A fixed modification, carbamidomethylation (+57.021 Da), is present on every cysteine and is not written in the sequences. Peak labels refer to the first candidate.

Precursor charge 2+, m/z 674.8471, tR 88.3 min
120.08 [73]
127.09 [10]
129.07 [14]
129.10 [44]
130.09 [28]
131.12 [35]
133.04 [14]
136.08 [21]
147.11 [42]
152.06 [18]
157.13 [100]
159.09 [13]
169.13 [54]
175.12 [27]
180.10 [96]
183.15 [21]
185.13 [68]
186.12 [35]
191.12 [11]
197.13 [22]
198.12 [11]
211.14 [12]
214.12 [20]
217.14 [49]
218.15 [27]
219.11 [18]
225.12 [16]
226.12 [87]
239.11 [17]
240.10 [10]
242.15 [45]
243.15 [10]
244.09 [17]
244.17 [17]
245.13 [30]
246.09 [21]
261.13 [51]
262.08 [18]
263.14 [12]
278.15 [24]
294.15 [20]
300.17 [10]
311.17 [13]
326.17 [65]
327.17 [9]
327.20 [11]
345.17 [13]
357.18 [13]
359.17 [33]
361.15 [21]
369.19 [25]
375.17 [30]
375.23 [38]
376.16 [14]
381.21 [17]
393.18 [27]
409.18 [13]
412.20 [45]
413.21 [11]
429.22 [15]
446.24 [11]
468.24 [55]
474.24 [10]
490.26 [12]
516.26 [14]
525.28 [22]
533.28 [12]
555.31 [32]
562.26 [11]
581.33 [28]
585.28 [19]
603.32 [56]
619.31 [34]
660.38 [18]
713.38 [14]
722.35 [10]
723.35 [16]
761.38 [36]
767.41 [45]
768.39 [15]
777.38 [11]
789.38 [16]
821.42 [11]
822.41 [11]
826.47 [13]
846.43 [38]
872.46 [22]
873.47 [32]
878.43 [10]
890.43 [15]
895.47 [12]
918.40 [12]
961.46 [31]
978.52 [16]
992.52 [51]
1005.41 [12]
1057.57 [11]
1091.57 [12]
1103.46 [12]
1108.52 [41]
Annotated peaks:
* 157.13 = a2
* 185.13 = b2
* 468.24 = y4
* 992.52 = y8
* 412.20 = internal-PQW
* 242.15 = b3
* 767.41 = y6
* 129.10 = y1-H2O
* 147.11 = y1
* 581.33 = y5
* 130.09 = y1-NH3
* 218.15 = y2
* 525.28 = internal-PQWL
* 136.08 = imm Y
* 244.09 = internal-AGD
* 381.21 = y3
* 159.09 = imm W
* 357.18 = b4
* 895.47 = y7
* 878.43 = y7-NH3
Best match: IAGDPQWLSYAK, confident, 99%
PTMs: none
Formula: C63H93N15O18
Monoisotopic mass: 1347.6823 Da
Share of listed intensity explained: 27%
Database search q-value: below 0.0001
Stretches of unproven order: I1-A2
Probably co-isolated: IM[+15.9949]NVLGTPIDMK, 2+, precursor 674.35. Ions: b2 261.13, y2 278.15, b3 375.17, y3 393.18, b4 474.24, y5 603.32, y7 761.38

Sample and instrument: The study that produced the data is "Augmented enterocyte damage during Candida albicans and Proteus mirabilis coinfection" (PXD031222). The study's record names Candida albicans and Proteus mirabilis HI4320. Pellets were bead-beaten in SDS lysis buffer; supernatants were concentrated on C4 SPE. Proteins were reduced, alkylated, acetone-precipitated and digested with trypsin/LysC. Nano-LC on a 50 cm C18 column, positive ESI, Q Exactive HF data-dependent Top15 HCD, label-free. Sample conditions: strain: HI4320; medium: KBM cell culture medium; treatment: none (unconditioned medium); time: 5 h. Proteolysis: trypsin. What were the spectra measured on? Q Exactive HF.